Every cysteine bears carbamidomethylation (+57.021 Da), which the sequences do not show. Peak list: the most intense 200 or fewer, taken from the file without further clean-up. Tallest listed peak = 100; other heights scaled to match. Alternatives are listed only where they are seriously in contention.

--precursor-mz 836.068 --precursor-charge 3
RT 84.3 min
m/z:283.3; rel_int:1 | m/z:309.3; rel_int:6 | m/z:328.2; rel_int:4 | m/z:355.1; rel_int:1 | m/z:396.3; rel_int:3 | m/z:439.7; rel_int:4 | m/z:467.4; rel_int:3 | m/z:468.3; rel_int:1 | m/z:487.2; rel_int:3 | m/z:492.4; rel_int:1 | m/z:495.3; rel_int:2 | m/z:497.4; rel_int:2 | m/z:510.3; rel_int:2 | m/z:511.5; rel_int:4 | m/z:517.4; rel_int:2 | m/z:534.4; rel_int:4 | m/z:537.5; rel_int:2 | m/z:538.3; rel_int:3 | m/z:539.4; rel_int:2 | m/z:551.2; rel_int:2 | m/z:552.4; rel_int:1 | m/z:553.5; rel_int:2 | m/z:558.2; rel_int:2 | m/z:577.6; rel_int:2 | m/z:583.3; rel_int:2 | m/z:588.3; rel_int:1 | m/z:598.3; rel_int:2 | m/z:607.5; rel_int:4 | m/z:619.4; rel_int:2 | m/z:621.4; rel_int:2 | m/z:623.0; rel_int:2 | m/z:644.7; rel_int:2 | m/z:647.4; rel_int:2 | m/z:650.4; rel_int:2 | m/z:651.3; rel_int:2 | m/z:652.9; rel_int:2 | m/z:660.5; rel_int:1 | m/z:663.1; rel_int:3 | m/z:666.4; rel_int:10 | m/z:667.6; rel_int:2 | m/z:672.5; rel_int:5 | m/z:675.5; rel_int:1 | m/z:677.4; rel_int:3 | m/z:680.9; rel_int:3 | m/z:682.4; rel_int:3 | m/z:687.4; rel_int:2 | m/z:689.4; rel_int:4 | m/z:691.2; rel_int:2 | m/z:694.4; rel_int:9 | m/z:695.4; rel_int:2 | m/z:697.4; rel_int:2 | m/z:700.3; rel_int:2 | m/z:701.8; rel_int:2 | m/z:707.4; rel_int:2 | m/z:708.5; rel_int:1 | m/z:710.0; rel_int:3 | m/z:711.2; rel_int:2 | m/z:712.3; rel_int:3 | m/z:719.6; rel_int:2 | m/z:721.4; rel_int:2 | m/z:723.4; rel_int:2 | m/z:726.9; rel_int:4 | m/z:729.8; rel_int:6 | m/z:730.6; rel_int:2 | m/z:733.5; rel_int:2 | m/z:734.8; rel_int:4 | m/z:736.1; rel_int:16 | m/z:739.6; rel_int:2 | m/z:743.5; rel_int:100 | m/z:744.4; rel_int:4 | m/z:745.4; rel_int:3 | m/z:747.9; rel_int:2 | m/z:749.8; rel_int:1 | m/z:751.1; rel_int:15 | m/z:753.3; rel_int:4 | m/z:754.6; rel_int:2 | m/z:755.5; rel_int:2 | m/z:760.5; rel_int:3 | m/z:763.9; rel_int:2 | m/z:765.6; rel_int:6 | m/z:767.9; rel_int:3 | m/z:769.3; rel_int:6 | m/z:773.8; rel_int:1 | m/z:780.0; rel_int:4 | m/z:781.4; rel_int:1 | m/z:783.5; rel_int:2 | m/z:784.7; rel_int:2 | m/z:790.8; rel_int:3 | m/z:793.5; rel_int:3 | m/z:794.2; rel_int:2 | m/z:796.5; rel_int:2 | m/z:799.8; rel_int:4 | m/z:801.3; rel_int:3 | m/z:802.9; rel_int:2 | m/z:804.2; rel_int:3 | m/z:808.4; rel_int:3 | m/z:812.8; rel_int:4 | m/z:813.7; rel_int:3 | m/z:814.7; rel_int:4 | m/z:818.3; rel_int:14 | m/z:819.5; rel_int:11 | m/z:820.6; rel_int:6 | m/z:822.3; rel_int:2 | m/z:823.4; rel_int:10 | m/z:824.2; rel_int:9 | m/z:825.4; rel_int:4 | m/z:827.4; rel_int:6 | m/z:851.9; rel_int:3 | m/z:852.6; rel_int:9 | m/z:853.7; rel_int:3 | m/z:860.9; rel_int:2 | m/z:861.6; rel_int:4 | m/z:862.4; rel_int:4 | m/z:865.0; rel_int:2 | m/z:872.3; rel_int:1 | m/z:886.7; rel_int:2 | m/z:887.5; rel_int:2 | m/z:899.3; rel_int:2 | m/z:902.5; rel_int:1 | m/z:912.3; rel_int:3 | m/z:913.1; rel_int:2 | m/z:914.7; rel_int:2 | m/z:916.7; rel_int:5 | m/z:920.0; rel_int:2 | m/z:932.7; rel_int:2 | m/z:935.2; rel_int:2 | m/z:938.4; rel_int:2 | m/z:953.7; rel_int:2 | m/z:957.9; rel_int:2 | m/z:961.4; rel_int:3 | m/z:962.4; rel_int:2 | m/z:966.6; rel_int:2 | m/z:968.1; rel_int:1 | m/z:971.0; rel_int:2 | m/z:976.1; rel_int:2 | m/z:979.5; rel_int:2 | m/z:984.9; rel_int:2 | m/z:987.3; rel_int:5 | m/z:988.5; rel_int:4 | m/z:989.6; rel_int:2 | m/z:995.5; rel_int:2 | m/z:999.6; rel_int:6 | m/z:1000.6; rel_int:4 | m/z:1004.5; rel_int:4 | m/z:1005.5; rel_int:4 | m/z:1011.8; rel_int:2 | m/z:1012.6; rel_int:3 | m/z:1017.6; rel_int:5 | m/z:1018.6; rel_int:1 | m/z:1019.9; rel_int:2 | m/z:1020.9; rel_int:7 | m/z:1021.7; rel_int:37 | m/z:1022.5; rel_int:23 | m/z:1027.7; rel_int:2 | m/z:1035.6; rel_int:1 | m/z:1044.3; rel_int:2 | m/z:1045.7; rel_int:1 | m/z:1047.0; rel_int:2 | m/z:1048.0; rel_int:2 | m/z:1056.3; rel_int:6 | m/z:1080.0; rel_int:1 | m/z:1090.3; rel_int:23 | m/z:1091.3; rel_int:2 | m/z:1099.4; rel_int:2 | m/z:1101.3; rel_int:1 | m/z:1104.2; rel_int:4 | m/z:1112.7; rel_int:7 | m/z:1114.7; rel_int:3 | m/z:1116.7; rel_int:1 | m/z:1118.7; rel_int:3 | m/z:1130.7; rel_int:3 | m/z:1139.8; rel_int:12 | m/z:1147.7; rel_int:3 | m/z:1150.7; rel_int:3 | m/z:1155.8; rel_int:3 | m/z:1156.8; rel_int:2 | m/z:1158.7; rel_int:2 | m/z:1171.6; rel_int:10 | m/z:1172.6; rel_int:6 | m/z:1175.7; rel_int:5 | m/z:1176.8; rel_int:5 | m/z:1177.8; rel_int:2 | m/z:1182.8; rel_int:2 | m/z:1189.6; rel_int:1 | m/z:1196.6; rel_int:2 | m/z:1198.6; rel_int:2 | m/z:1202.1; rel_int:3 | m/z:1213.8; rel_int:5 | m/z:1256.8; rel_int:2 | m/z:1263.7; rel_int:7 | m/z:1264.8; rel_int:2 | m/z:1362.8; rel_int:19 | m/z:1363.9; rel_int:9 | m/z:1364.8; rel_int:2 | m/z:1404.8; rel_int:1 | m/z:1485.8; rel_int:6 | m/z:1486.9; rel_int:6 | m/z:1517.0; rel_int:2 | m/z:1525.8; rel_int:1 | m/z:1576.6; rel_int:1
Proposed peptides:
1) NNVK(+8)PNWCPGCGDFSVQAAIQK(+8)	99%
Calculated monoisotopic mass: 2505.1864 Da
Explained intensity: 32%
From protein: Pyruvate ferredoxin oxidoreductase, beta subunit (porB, A0A0H3KCH0)
Residues: 9-30
Observed mass: 2505.182 Da
Stretches of unproven order: K4-W7, P9-C11, I20-K22
What each peak is: 743.5 -> y(14)(2+), 1021.7 -> b(8) or y(18)(2+), 1090.3 -> y(19)(2+), 1139.8 -> y(20)(2+), 823.4 -> y(15)(2+), 666.4 -> y(6), 1171.6 -> y(11), 852.6 -> y(8), 999.6 -> y(9), 1486.9 -> y(14) 13C, 1172.6 -> y(11) 13C, 765.6 -> y(7), 1485.8 -> y(14), 1000.6 -> y(9) 13C, 328.2 -> b(3), 1004.5 -> b(8)-NH3, 396.3 -> y(3), 538.3 -> y(5), 1114.7 -> y(10), 853.7 -> y(8) 13C, 667.6 -> y(6) 13C

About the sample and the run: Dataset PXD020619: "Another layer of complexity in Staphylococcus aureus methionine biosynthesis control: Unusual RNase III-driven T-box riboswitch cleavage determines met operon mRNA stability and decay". The sample under study is from Staphylococcus aureus subsp. aureus str. Newman. Proteolysis was carried out with trypsin. The experiment used CID for fragmentation. Fragment m/z values are accurate only to about 0.5.